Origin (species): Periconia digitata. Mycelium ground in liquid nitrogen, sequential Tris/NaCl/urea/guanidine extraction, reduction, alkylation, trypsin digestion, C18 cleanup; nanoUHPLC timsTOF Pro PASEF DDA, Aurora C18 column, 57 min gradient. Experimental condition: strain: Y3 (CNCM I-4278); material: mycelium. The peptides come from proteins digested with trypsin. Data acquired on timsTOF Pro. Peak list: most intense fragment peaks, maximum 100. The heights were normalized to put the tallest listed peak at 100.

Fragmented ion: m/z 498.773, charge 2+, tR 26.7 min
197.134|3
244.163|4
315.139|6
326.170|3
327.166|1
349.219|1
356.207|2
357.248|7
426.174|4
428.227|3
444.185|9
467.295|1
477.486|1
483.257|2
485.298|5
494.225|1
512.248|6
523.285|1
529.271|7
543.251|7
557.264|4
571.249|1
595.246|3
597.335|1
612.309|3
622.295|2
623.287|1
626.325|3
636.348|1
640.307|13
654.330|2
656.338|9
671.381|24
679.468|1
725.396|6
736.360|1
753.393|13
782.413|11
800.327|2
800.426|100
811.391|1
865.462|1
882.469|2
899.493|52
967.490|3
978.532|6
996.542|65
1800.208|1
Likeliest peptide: PVEWQLPK, confident
Chemical formula: C48H73N11O12 | Calculated mass: 995.5440 Da | Share of listed intensity explained: 82% | Bonds covered: 6 of 7 | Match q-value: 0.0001 | Source protein: Plasma membrane ATPase (PDIGIT_LOCUS4221, A0A9W4U9B9) | Residues: 799-806 | Protein's organism: Periconia digitata | Order not shown by the fragments: P7-K8
Matched peaks:
244.163 → y2+
326.170 → b3+
357.248 → y3+
426.174 → internal EWQ-H2O
428.227 → internal WQL
444.185 → internal EWQ
467.295 → y4-H2O+
512.248 → b4+
543.251 → internal VEWQ
612.309 → a5+
622.295 → b5-H2O+
640.307 → b5+
671.381 → y5+
725.396 → a6+
736.360 → b6-NH3+
753.393 → b6+
782.413 → y6-H2O+
800.426 → y6+
882.469 → y7-NH3+
899.493 → y7+
996.542 → precursor+